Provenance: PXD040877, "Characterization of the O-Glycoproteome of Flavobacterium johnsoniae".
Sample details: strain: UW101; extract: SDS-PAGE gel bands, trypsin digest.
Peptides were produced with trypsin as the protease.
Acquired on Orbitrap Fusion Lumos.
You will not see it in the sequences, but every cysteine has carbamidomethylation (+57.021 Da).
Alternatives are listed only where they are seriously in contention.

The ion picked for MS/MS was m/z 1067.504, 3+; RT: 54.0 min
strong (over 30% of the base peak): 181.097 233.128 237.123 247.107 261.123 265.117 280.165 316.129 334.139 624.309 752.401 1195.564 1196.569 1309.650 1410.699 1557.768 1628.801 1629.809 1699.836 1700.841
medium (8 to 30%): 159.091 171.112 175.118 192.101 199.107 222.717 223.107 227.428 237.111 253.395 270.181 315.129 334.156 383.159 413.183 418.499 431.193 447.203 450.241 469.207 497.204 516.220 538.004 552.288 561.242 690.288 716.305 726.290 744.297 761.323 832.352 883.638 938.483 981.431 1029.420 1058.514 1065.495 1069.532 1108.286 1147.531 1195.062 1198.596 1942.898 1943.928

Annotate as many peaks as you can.
- y(1)+ +R, 175.12
- y(3)+ +FQ, 450.24
- y(5)+ +SS, 624.31
- y(6)+ +K, 752.40
- y(7)+ +W, 938.48
- y(9)+ +EE, 1196.57
- y(10)+ +I, 1309.65
- y(11)+ +T, 1410.70
- y(12)+ +F, 1557.77
- y(13)+ +A, 1628.80
- y(14)+ +A, 1699.84
- y(19)++, 1195.06
- b(2)+ +YT, 265.12
- b(2)-H2O+, 247.11
- b(3)-H2O+, 334.14
- b(4)-H2O+, 497.20
- a(2)+, 237.12
- internal PT-CO, 171.11
- internal PT-H2O, 181.10
- internal PT, 199.11
- internal YP-CO, 233.13
- internal YP, 261.12
- internal NEA, 315.13
- internal EW, 316.13
- internal PYW, 447.20
- internal PYWN, 561.24
- internal PYWNE, 690.29
- internal PYWNEA, 761.32
- imm W, 159.09
- y(19)++ M+1, 1195.56
- y(13)+ M+1, 1629.81
- y(14)+ M+1, 1700.84

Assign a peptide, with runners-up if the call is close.
YTSYPTVPYWNEAAFTIEEWKSSFQR
Match confidence: 0.99

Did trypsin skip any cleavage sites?
1, after K21.

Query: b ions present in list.
b2.